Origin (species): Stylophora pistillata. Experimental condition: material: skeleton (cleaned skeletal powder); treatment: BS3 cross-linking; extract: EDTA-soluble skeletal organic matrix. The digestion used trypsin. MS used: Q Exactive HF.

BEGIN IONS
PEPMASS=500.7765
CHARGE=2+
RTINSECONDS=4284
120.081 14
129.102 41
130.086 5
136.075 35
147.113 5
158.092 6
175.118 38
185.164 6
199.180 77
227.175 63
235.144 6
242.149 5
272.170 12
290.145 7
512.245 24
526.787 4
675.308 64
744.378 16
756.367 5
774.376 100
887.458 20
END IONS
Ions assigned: 175.118 [y1]; 512.245 [y4]; 675.308 [y5]; 774.376 [y6]; 887.458 [y7]; 227.175 [b2]; 158.092 [y1-NH3]; 756.367 [y6-H2O]; 199.180 [a2]; 136.075 [imm. Y]
Peptide matches: {"ILVYSSYR": "confident, 99%"}
Formula: C47H73N11O13; Precursor error: -0.5 ppm; Bonds covered: 5 of 7; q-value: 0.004; Taxon: Stylophora pistillata; Measured neutral mass: 999.538 Da; Residues the ladder does not order: S5-Y7